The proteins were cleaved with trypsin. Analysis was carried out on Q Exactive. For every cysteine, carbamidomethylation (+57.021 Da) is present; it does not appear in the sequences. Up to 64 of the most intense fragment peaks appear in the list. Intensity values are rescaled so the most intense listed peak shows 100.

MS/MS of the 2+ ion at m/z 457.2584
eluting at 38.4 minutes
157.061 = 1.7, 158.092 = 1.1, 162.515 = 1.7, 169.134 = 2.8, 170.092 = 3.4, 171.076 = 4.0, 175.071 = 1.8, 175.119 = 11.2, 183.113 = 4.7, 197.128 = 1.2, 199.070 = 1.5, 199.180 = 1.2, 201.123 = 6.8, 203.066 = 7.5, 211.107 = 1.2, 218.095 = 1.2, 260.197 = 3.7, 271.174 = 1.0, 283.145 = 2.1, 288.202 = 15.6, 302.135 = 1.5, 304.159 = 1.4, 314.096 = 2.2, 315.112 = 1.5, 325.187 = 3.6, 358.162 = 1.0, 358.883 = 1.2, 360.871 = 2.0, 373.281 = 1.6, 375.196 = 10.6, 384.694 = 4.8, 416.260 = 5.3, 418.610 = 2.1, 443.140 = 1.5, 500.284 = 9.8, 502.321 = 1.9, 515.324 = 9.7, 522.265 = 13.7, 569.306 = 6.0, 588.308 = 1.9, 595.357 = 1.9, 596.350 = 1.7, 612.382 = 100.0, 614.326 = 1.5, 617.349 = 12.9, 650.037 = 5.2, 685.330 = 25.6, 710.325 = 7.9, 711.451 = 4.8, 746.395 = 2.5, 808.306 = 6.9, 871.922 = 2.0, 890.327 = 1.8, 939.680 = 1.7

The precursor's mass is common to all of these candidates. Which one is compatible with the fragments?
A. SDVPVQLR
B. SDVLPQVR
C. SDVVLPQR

Answer: A (SDVPVQLR).

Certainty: 99%
Peak assignments:
mz,ion
175.119,y1
288.202,y2
416.260,y3
515.324,y4
612.382,y5
711.451,y6
203.066,b2
302.135,b3
158.092,y1-17
271.174,y2-17
595.357,y5-17
175.071,a2
169.134,VP-28 internal
197.128,VP internal
325.187,PVQ internal